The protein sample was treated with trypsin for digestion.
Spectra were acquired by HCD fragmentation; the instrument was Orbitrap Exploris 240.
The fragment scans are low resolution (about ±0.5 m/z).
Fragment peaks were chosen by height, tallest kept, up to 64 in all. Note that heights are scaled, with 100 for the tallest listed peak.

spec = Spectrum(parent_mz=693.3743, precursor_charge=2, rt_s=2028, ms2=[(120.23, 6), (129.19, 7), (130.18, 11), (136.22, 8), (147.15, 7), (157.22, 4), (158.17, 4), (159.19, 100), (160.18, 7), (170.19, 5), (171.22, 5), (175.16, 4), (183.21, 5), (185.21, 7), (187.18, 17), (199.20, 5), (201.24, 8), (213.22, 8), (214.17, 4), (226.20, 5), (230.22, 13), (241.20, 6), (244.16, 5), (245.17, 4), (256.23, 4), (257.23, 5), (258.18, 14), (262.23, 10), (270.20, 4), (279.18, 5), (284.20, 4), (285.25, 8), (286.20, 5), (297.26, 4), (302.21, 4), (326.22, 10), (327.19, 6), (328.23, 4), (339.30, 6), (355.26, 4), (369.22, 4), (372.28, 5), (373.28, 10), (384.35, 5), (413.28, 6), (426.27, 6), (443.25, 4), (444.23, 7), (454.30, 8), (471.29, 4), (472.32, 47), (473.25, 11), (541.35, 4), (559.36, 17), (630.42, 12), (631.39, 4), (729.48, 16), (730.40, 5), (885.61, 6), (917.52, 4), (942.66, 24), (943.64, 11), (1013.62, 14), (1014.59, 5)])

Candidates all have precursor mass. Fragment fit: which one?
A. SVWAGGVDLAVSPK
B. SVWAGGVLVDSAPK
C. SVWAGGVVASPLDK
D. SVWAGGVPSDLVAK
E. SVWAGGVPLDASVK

SVWAGGVVASPLDK, option C.

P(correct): 99%
Peak labels: y1-H2O at 129.19 | y1-NH3 at 130.18 | y1 at 147.15 | b2 at 187.18 | y2-H2O at 244.16 | y2 at 262.23 | b3-H2O at 355.26 | b3 at 373.28 | b4-H2O at 426.27 | b4 at 444.23 | y4-H2O at 454.30 | y4 at 472.32 | y4 iso1 at 473.25 | y5 at 559.36 | y6 at 630.42 | y6 iso1 at 631.39 | y7 at 729.48 | y7 iso1 at 730.40 | y9 at 885.61 | y10 at 942.66 | y10 iso1 at 943.64 | y11 at 1013.62 | y11 iso1 at 1014.59